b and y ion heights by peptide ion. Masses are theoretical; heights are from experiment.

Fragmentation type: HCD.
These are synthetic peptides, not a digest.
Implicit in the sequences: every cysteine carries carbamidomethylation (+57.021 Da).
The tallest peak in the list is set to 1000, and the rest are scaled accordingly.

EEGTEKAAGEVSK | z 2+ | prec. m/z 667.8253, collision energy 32
147.113: 336 "y1"
234.145: 1000 "y2"
259.092: 186 "b2"
316.114: 51 "b3"
333.213: 316 "y3"
373.172: 10 "b7^2"
395.227: 34 "y8^2"
417.162: 61 "b4"
459.748: 34 "y9^2"
462.256: 44 "y4"
501.722: 55 "b10^2"
510.272: 87 "y10^2"
519.277: 241 "y5"
538.783: 846 "y11^2"
546.204: 62 "b5"
590.314: 380 "y6"
603.304: 338 "y12^2"
661.352: 784 "y7"
674.299: 46 "b6"
745.336: 144 "b7"
789.446: 514 "y8"
816.373: 102 "b8"
873.395: 57 "b9"
918.489: 334 "y9"
1002.437: 257 "b10"
1019.537: 88 "y10"
1076.558: 388 "y11"
1101.506: 161 "b11"
1188.538: 87 "b12"

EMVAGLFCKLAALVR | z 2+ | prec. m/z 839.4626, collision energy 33
175.119: 208 "y1"
261.090: 819 "b2"
274.187: 69 "y2"
360.159: 281 "b3"
387.271: 73 "y3"
431.196: 58 "b4"
458.309: 162 "y4"
465.781: 73 "y8^2"
488.217: 111 "b5"
529.346: 325 "y5"
539.315: 168 "y9^2"
575.293: 9 "b10^2"
595.858: 101 "y10^2"
601.301: 98 "b6"
610.812: 9 "b11^2"
624.368: 344 "y11^2"
642.430: 339 "y6"
659.887: 644 "y12^2"
709.421: 433 "y13^2"
748.370: 24 "b7"
770.525: 314 "y7"
774.941: 113 "y14^2"
908.400: 15 "b8"
930.555: 656 "y8"
1036.495: 9 "b9"
1077.624: 1000 "y9"
1149.579: 43 "b10"
1190.708: 217 "y10"
1220.617: 29 "b11"
1247.729: 762 "y11"
1291.654: 22 "b12"
1318.766: 681 "y12"
1417.835: 164 "y13"
1503.806: 14 "b14"

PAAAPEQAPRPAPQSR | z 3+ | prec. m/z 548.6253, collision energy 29
169.097: 349 "b2"
175.119: 21 "y1"
240.134: 380 "b3"
262.151: 3 "y2"
311.171: 239 "b4"
408.224: 5 "b5"
454.757: 14 "y8^2"
487.262: 6 "y4"
490.275: 14 "y9^2"
495.262: 3 "b10^2"
537.267: 8 "b6"
554.305: 74 "y10^2"
579.307: 3 "b12^2"
618.826: 25 "y11^2"
655.352: 15 "y6"
665.325: 4 "b7"
667.352: 1000 "y12^2"
702.871: 298 "y13^2"
735.378: 2 "b15^2"
736.362: 2 "b8"
738.389: 813 "y14^2"
773.908: 501 "y15^2"

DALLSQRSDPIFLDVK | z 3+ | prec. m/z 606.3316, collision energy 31
147.113: 350 "y1"
187.071: 379 "b2"
246.181: 324 "y2"
300.155: 360 "b3"
361.208: 116 "y3"
413.239: 34 "b4"
416.252: 83 "y7^2"
474.292: 93 "y4"
595.332: 29 "y10^2"
621.361: 210 "y5"
659.362: 97 "y11^2"
702.878: 906 "y12^2"
734.445: 50 "y6"
759.420: 1000 "y13^2"
815.962: 377 "y14^2"
831.497: 273 "y7"
851.480: 40 "y15^2"
871.463: 21 "b8"
986.490: 145 "b9"
1033.556: 30 "y9"

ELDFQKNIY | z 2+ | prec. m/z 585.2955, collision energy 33
182.081: 1000 "y1"
243.134: 142 "b2"
295.165: 153 "y2"
358.161: 128 "b3"
505.229: 51 "b4"
537.303: 346 "y4"
633.288: 309 "b5"
665.362: 131 "y5"
761.383: 86 "b6"
812.430: 82 "y6"
875.426: 336 "b7"
927.457: 178 "y7"
988.510: 79 "b8"